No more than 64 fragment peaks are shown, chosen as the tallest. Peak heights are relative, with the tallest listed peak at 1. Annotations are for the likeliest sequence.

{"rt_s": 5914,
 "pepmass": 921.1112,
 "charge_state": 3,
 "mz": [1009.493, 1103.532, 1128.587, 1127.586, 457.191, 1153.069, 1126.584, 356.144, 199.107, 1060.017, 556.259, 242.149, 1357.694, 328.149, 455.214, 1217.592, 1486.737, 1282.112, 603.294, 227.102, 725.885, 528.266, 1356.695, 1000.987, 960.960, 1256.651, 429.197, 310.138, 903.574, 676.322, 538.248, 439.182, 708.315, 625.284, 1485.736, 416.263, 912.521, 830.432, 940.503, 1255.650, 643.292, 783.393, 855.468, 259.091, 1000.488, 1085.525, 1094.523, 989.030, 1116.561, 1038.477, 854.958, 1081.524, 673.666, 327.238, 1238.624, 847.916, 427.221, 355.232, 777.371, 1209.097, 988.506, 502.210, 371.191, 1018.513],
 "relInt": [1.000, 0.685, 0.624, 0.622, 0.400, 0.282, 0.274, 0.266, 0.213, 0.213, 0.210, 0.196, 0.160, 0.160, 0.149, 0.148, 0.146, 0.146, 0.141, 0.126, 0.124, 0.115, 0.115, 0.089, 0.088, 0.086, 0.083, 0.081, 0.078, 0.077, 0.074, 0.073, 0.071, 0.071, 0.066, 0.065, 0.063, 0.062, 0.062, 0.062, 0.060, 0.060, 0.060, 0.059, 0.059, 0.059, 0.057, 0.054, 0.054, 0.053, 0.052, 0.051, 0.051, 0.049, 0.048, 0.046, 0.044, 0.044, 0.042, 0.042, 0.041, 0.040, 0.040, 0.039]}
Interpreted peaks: 676.322 = y6 | 777.371 = y7 +T | 1018.513 = y9 +LQ | 725.885 = y12++ +RLY | 783.393 = y13++ +D | 847.916 = y14++ +E | 960.960 = y16++ +PE | 1009.493 = y17++ +P | 1060.017 = y18++ +T | 1103.532 = y19++ +S | 1153.069 = y20++ +V | 1217.592 = y21++ +E | 1282.112 = y22++ +E | 199.107 = b2 +TP | 328.149 = b3 +E | 457.191 = b4 +E | 556.259 = b5 +V | 643.292 = b6 +S | 1000.987 = y17-NH3++ | 1094.523 = y19-H2O++ | 310.138 = b3-H2O | 439.182 = b4-H2O | 538.248 = b5-H2O | 625.284 = b6-H2O | 429.197 = a4 | 528.266 = a5 | 227.102 = internal PE | 259.091 = internal EE | 356.144 = internal PEE | 455.214 = internal PEEV | 502.210 = internal PTSSE
Possible identities: {"TPEEVSTPPEEDRLYLQTPTSSER": 0.99}
Elemental formula: C117H185N31O46; Precursor mass error: +1.0 ppm; Backbone bonds with an ion: 13 of 23; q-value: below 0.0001
Probably co-isolated: AVAIETQPAQGELDAVAR/2 at m/z 919.98, with 242.149 = b3 | 355.232 = b4 | 416.263 = y4 | 830.432 = y8 | 1126.584 = y11

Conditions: The study covers Macaca mulatta and Rattus norvegicus. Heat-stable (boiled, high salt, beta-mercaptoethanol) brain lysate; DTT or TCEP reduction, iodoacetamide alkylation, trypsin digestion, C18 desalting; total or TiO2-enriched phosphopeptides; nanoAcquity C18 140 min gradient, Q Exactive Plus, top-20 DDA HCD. Cleaved with trypsin.